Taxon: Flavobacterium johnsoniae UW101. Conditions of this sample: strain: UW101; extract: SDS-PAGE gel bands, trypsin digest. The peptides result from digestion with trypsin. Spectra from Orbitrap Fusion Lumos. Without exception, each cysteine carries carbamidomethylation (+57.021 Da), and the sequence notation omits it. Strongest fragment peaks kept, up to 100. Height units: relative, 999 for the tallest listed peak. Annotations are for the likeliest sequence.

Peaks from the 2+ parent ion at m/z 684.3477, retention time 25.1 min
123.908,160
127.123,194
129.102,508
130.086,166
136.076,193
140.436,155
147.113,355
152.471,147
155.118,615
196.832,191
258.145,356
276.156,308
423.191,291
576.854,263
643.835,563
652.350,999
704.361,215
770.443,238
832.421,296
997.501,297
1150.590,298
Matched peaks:
127.123 → a1
129.102 → y1-H2O
130.086 → y1-NH3
136.076 → immonium Y
147.113 → y1
155.118 → b1
258.145 → y2-H2O
276.156 → y2
423.191 → y3
652.350 → precursor-CH4SO(2+)
704.361 → b6
770.443 → y7-CH4SO
832.421 → b7
997.501 → y8
Proposed sequence: (+26)-KSEYAVQLM(ox)EK (likely)